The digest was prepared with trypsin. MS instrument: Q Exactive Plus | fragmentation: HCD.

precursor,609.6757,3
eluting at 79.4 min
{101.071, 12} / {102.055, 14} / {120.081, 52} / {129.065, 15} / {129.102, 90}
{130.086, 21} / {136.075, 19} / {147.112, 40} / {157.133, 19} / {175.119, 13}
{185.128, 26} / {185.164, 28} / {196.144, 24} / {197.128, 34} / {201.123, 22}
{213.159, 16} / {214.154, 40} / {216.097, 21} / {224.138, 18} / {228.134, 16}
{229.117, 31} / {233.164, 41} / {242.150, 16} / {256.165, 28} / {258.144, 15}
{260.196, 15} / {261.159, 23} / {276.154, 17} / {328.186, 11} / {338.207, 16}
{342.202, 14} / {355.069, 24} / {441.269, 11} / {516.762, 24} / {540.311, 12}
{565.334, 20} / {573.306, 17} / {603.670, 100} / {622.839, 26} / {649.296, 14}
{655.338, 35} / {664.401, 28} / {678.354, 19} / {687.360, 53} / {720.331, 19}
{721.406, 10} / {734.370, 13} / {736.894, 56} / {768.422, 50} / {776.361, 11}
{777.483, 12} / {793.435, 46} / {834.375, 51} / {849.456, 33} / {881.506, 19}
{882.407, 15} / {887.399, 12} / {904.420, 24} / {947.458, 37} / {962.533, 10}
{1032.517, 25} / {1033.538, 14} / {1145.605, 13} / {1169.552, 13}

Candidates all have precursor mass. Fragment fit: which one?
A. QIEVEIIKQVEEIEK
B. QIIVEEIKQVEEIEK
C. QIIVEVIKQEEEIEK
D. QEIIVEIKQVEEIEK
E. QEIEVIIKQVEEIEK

C, namely QIIVEVIKQEEEIEK.

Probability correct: 99%
Assignments: 101.07 (a1), 102.06 (Imm-E), 129.10 (y1-18), 130.09 (y1-17), 147.11 (y1), 185.16 (IV-28 internal), 213.16 (IV internal), 214.15 (a2), 224.14 (b2-18), 242.15 (b2), 258.14 (y2-18), 276.15 (y2), 328.19 (VEV internal), 338.21 (b3-17), 342.20 (IVE internal), 441.27 (IVEV internal), 516.76 (y8^2+), 565.33 (b5-18), 573.31 (y9^2+), 603.67 (p-18^3+), 622.84 (y10^2+), 664.40 (b6-18), 678.35 (y11-18^2+), 687.36 (y11^2+), 736.89 (y12^2+), 776.36 (y6), 777.48 (b7-18), 793.44 (y13^2+), 887.40 (y7-17), 904.42 (y7), 1032.52 (y8), 1145.61 (y9)
Apparently also in the isolation window: DLKPSNLLLNANC[+57.0215]DLK (3+), giving 229.12 (b2), 260.20 (y2), 649.30 (y5), 655.34 (b6), 720.33 (y6), 768.42 (b7), 834.38 (y7), 881.51 (b8), 947.46 (y8)